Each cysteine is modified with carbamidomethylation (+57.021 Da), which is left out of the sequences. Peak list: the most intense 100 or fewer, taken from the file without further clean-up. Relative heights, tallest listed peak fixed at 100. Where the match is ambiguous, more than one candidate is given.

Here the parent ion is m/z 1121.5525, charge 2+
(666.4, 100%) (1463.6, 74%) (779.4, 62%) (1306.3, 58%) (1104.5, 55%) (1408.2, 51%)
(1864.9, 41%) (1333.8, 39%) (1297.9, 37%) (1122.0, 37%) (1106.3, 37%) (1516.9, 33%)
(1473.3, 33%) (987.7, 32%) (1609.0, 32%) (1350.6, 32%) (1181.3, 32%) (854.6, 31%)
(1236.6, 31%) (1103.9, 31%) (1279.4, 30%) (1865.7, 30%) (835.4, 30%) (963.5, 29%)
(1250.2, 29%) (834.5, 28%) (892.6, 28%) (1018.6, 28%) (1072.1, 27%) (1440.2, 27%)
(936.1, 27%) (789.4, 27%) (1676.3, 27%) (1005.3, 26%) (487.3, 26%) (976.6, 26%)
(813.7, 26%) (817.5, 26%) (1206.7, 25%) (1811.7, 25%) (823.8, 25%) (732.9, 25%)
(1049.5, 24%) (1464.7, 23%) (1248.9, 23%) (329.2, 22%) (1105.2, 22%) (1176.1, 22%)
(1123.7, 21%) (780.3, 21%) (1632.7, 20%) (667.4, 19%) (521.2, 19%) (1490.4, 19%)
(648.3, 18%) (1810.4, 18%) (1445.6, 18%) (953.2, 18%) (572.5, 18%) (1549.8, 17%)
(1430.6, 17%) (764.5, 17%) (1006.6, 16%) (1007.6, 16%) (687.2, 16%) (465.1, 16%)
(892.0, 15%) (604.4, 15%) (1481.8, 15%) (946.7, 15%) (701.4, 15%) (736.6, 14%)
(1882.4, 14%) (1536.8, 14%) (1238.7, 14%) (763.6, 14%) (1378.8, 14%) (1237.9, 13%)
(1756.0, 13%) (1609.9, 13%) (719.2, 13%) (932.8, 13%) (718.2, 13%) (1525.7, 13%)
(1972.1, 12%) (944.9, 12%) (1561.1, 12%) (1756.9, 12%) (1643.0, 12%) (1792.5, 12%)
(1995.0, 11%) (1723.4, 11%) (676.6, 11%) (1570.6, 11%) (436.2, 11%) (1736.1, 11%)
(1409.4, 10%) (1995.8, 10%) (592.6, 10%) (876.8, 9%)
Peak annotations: none
Likeliest peptide: none found
Neutral mass: 2241.090 Da

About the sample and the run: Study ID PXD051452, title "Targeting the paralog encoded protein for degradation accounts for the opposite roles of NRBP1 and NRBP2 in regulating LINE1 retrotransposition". Organism of origin: Homo sapiens. Conditions of this sample: strain: MCF-7; material: cells; extract: immunoprecipitate, in-gel trypsin digest. Proteins were subjected to digestion with trypsin. The fragment scans are low resolution (about ±0.5 m/z).